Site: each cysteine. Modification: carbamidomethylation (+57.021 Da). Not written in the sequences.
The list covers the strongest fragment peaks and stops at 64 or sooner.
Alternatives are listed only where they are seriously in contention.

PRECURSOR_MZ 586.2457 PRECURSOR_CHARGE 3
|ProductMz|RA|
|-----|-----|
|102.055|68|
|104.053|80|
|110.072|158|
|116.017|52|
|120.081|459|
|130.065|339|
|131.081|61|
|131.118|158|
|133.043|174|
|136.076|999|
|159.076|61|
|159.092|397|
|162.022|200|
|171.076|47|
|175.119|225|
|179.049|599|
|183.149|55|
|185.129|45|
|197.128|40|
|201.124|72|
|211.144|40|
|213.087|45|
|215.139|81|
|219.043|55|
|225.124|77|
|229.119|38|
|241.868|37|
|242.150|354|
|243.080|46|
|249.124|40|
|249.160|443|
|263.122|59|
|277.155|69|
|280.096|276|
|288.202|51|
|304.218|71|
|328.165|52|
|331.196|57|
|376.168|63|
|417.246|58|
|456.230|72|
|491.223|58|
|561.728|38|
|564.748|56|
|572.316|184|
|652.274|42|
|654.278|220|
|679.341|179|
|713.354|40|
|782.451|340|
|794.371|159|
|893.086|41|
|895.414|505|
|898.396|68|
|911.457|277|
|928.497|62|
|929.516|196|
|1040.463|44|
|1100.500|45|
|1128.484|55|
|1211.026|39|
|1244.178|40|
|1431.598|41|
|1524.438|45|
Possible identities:
#1 RHCAEPFTEYWTC, probability 0.99
Monoisotopic mass: 1755.7134 Da
Precursor error: +1.1 ppm
Bond coverage: 7 of 12
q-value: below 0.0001
Specificity: one end was not made by the enzyme
Order not shown by the fragments: R1-A4, T8-E9, Y10-W11
Assignments: 179.049 [y1] | 280.096 [y2] | 263.122 [b4++] | 654.278 [b5] | 376.168 [b6++] | 898.396 [b7] | 1128.484 [b9] | 564.748 [b9++] | 491.223 [b8-H2O++] | 1100.500 [a9] | 102.055 [immonium E] | 110.072 [immonium H] | 120.081 [immonium F] | 133.043 [immonium C(cam)] | 136.076 [immonium Y] | 159.092 [immonium W]

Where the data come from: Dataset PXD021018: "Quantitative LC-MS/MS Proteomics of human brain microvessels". Sample origin: Homo sapiens. Label-free quantitative proteomics of microvessels isolated from human brain samples to measure drug-metabolizing enzymes, transporters and other proteins for use in physiologically based pharmacokinetic models. The samples are individual donor brains. Sample details: material: brain microvessels; extract: tryptic peptides (FASP). The protein sample was treated with trypsin for digestion. Instrument: Q Exactive HF, HCD.